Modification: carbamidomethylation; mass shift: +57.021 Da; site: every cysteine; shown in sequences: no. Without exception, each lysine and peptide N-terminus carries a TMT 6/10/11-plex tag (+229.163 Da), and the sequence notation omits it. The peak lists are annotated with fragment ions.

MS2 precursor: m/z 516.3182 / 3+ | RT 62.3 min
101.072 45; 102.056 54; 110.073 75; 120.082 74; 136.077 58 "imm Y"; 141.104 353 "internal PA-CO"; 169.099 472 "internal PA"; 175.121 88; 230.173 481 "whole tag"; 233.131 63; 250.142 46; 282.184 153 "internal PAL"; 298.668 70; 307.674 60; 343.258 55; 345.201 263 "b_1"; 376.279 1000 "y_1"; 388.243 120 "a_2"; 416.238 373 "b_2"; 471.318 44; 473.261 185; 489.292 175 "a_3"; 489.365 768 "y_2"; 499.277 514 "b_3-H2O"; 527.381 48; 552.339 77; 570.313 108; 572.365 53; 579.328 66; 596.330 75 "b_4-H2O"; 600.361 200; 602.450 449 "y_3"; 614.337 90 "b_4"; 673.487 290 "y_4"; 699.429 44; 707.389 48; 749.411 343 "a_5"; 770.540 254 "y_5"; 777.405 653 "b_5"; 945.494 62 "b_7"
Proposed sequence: DATPYPALIK
Estimated confidence: near certain, 99%
Elemental formula: C67[13C]8H121N13[15N]2O19
Precursor error: +10.0 ppm
Matched intensity: 82%
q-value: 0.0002
Source protein: Insulin-degrading enzyme (Ide, Q9JHR7)
Measured neutral mass: 1545.933 Da
Order not shown by the fragments: T3-P4

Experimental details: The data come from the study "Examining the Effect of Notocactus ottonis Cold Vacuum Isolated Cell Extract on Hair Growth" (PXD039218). Recorded for this sample: organism: Mus musculus; material: skin; treatment: vehicle (propylene glycol, ethanol, water); time: 1 week; fraction: 4. Proteins were subjected to digestion with trypsin. MS/MS on Q Exactive, fragmentation by HCD.